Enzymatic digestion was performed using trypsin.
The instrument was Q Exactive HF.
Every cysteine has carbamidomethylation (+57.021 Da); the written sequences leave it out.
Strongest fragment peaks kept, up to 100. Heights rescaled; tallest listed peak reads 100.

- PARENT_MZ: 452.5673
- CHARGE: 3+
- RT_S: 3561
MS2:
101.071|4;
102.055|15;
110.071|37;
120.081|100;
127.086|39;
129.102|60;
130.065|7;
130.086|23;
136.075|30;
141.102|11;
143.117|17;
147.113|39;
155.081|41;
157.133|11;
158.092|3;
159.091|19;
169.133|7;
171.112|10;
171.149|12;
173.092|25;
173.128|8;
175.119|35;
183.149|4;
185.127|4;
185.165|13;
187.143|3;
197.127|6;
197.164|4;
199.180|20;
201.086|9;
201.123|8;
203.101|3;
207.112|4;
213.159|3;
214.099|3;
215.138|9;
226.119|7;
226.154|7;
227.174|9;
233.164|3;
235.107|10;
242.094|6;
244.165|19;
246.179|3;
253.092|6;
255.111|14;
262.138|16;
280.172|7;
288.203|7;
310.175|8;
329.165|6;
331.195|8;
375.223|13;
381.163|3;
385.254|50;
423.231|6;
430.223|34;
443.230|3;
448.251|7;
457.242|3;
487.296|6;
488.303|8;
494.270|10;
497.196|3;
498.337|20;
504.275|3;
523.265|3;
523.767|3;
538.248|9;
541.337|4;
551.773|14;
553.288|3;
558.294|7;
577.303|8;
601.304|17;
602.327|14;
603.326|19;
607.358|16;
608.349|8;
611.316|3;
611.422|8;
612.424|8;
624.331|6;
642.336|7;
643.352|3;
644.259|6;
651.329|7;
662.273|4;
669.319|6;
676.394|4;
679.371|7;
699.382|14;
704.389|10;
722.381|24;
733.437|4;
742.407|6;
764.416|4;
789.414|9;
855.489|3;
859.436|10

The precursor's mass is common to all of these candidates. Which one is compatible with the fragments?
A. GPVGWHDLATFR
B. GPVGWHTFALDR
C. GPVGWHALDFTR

Option A. b and y ions matched to peaks: 11 for A, 8 for B and 9 for C.

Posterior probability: 99%
Peak annotations: y1 (175.119); y3 (423.231); y4 (494.270); y5 (607.358); y6 (722.381); y7 (859.436); y7(2+) (430.223); y8(2+) (523.265); y9(2+) (551.773); y10(2+) (601.304); b2 (155.081); y1-NH3 (158.092); a2 (127.086); a3 (226.154); int(GWH) (381.163); imm(H) (110.071); imm(F) (120.081); imm(W) (159.091); y8(2+) 13C (523.767)